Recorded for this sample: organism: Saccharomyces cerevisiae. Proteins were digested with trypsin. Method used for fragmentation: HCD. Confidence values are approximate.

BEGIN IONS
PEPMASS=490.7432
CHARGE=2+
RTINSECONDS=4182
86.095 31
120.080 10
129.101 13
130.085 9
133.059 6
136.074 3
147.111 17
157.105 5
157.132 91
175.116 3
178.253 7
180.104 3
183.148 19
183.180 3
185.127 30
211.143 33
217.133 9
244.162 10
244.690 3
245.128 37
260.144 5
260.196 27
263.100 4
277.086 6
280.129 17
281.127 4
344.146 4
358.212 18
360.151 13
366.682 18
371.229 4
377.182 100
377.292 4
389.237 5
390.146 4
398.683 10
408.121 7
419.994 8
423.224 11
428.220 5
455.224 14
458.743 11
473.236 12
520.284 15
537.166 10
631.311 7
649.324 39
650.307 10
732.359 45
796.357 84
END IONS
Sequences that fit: {"ALM(ox)EMELK": "secure, 99%"}
Elemental formula: C41H73N9O14S2
Theoretical neutral mass: 979.4718 Da
Precursor error: +0.0 ppm
Bond coverage: 7 of 7
Measured neutral mass: 979.472 Da
Order not shown by the fragments: none
Peak identities: 86.095: Imm-L/I, 129.101: y1-H2O, 130.085: y1-NH3, 147.111: y1, 157.132: a2, 185.127: b2, 260.196: y2, 277.086: M(ox)E internal, 366.682: y6-CH4SO^2, 371.229: y3-H2O, 389.237: y3, 398.683: y6^2, 423.224: y7-CH4SO^2, 455.224: y7^2, 458.743: precursor-CH4SO^2, 520.284: y4, 537.166: M(ox)EME internal, 631.311: y5-H2O, 649.324: y5, 732.359: y6-CH4SO, 796.357: y6